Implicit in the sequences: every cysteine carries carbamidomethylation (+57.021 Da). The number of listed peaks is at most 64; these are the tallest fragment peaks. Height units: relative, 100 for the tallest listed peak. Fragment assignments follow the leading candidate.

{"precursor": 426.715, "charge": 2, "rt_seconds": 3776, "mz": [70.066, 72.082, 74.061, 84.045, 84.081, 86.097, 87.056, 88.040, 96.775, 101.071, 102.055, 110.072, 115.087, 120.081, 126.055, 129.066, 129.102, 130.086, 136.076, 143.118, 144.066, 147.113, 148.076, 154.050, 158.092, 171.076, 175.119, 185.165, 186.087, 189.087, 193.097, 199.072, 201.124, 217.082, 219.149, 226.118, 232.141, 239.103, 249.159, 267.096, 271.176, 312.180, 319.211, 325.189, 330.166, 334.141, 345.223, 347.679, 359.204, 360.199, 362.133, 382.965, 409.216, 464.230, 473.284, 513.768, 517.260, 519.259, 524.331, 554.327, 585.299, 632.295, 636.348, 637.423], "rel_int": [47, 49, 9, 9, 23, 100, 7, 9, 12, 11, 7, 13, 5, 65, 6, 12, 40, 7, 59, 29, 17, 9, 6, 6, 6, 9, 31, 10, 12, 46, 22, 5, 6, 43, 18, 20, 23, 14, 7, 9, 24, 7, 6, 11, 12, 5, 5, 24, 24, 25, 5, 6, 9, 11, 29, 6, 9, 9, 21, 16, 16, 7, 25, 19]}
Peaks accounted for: 175.12 is y1, 232.14 is y2, 360.20 is y3, 473.28 is y4, 636.35 is y5, 217.08 is b2, 158.09 is y1-NH3, 199.07 is b2-H2O, 362.13 is b3-H2O, 102.06 is a1, 189.09 is a2, 84.05 is immonium E-H2O, 86.10 is immonium L/I, 101.07 is immonium Q, 136.08 is immonium Y
Candidates:
  ESYLQGR, 95%
Molecular formula: C36H57N11O13 | Calculated monoisotopic mass: 851.4137 Da | Intensity explained: 36% | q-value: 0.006

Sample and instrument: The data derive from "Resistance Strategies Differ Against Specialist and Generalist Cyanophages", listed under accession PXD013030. The sample: organism: Synechococcus; treatment: cyanophage infection. Protease used: trypsin. How were the spectra acquired? On Q Exactive, using HCD.